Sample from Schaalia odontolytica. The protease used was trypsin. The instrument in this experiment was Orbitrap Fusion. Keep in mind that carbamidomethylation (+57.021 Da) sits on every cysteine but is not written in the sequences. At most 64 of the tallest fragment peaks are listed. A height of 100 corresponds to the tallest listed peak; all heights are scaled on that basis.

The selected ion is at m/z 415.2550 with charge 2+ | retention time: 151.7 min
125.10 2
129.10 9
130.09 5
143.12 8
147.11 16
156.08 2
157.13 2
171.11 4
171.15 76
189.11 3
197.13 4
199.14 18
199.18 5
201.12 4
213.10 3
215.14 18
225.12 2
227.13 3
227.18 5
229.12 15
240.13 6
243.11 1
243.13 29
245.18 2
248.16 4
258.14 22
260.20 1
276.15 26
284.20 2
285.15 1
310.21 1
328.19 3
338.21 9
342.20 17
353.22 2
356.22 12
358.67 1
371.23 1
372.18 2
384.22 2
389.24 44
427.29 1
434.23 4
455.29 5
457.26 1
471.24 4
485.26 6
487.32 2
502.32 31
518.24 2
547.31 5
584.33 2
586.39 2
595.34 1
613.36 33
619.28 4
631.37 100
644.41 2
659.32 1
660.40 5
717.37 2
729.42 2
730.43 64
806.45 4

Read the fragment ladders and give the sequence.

The precursor ion at m/z 415.2550 carries charge 2+, so its neutral mass is 828.495 Da.

Reading the y ions from the C-terminus, with water plus a proton (19.018) as the start:
y1 147.11: +128.09 = K
y2 276.15: +129.04 = E
y3 389.24: +113.09 = L/I
y4 502.32: +113.08 = L/I
y5 631.37: +129.05 = E
y6 730.43: +99.06 = V
Interval from the last y ion to the full peptide (MH+): 99.07 = V

b ions read from the N-terminal end; the starting point is a proton (1.007):
b2 199.14: +198.13 = a gap consistent with V + V
b3 328.19: +129.05 = E

Spectrum assigned to VVEILEK (calc. 828.496 Da). Note that the steps do not separate L from I.

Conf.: high
Ions assigned: 129.10 [y_1-H2O]; 130.09 [y_1-NH3]; 147.11 [y_1]; 171.15 [a_2]; 199.14 [b_2]; 199.18 [internal IL-CO]; 201.12 [internal VE-CO]; 215.14 [internal EI-CO]; 225.12 [internal EI-H2O]; 227.18 [internal IL]; 229.12 [internal VE]; 243.13 [internal EI]; 258.14 [y_2-H2O]; 276.15 [y_2]; 328.19 [b_3]; 338.21 [internal EIL-H2O]; 342.20 [internal VEI]; 356.22 [internal EIL]; 371.23 [y_3-H2O]; 389.24 [y_3]; 455.29 [internal VEIL]; 485.26 [internal EILE]; 502.32 [y_4]; 613.36 [y_5-H2O]; 631.37 [y_5]; 730.43 [y_6]